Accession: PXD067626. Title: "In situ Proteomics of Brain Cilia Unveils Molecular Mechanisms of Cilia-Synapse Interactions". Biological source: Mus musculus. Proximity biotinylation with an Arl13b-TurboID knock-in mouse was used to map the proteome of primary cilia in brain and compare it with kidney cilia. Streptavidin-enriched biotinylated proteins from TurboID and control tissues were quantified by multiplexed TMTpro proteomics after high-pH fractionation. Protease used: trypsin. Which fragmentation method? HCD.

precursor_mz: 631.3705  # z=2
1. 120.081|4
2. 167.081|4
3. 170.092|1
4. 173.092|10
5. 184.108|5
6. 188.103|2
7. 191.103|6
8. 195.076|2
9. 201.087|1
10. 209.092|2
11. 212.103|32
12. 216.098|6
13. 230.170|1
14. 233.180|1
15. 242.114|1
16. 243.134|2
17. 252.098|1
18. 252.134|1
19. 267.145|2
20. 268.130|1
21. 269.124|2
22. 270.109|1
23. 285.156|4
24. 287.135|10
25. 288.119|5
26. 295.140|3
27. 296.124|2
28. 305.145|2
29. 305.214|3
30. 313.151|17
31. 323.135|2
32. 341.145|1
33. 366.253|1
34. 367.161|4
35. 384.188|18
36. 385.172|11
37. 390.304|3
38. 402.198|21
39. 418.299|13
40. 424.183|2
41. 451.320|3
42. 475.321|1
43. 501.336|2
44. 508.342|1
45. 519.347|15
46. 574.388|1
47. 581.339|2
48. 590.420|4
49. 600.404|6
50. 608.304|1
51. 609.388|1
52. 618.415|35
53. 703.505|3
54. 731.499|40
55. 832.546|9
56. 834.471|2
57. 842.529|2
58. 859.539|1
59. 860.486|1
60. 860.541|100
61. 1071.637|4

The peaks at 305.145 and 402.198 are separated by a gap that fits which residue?
The match is proline (P): gap 97.053, residue mass 97.053.

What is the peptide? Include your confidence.
(tmtpro)-LTVLEPNTA (near certain, 99%)

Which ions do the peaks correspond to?
- 860.54: b5
- 731.50: b4
- 618.42: b3
- 212.10: int PN
- 402.20: y4
- 384.19: y4-H2O
- 313.15: int PNT
- 519.35: b2
- 418.30: b1
- 385.17: y4-NH3
- 173.09: y2-H2O
- 287.14: y3-H2O
- 832.55: a5
- 191.10: y2
- 216.10: int NT
- 600.40: b3-H2O
- 288.12: y3-NH3
- 184.11: int PN-CO
- 590.42: a3
- 1071.64: b7
- 703.51: a4
- 295.14: int PNT-H2O
- 390.30: a1
- 305.21: intact tag
- 501.34: b2-H2O
- 305.15: y3
- 243.13: int LE
- 188.10: int NT-CO
- 323.14: int EPN-H2O
- 842.53: b5-H2O
- 341.15: int EPN

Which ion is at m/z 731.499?
m/z 731.499 is due to b4, that is, the first 4 residues (LTVL), charge 1+.

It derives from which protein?
Phosphatidylinositol-3,5-bisphosphate 3-phosphatase MTMR6 (Mtmr6, Q8VE11), residues 480 to 488.

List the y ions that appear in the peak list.
y2, y3 and y4.

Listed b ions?
b1, b2, b3, b4, b5 and b7.